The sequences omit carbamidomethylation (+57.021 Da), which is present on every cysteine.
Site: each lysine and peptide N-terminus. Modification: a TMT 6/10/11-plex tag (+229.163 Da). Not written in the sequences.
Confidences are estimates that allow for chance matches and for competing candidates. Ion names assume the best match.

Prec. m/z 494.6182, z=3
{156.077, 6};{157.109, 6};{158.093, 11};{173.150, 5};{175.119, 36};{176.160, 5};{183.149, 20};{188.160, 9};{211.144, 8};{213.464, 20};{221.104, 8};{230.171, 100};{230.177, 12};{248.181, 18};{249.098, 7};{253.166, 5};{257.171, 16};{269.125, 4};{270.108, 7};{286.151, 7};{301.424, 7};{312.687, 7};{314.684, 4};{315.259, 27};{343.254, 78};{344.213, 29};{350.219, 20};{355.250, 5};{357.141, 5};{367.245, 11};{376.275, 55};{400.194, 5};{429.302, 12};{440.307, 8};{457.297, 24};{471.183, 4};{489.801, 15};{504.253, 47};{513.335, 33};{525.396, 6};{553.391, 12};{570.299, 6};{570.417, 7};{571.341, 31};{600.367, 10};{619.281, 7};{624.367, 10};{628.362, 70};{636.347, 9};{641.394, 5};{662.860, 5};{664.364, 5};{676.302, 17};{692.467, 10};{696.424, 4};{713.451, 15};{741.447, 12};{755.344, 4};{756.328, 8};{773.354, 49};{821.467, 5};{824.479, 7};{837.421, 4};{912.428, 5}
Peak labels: 175.119 [y1 +R], 504.253 [y4 +SNQ], 619.281 [y5 +D], 676.302 [y6 +G], 773.354 [y7 +P], 570.299 [y10^2 +PLR], 343.254 [b1 +L], 440.307 [b2 +P], 553.391 [b3 +L], 355.250 [b4^2 +R], 489.801 [b7^2 +PGD], 157.109 [y1-18], 158.093 [y1-17], 286.151 [y2-17], 400.194 [y3-17], 755.344 [y7-18], 756.328 [y7-17], 912.428 [y8-17], 692.467 [b4-17], 315.259 [a1], 525.396 [a3], 270.108 [int(PGD)], 357.141 [int(PGDS)], 367.245 [int(PLR)], 471.183 [int(PGDSN)], 636.347 [int(PLRPGD)], 230.171 [whole tag]
Sequence: LPLRPGDSNQR 0.99
Molecular formula: C60[13C]4H109N20[15N]O19 | Calculated monoisotopic mass: 1480.8313 Da | Intensity explained: 49% | Backbone bonds with an ion: 8 of 10 | Protein: non-specific serine/threonine protein kinase (Lmtk3, A0A3B2WCD2) | Position in protein: 1268-1278 | Precursor neutral mass: 1480.833 Da | Stretches of unproven order: S8-Q10
Looks chimeric with: NINGITQHK (3+, m/z 494.97): 376.275 [y1], 457.297 [b2], 513.335 [y2], 571.341 [b3], 628.362 [b4], 641.394 [y3], 741.447 [b5]

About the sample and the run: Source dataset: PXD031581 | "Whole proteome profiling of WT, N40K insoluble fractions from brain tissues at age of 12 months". The sample comes from Mus musculus. The sample: run type: fraction series; material: hippocampus; time: 12 months of age; extract: RIPA-insoluble fraction (8 M urea, 2% SDS); tmt mix: wild type and N40K transgenic; fraction: 15. Peptides were produced with trypsin as the protease. Fragmentation: HCD; instrument: Q Exactive HF.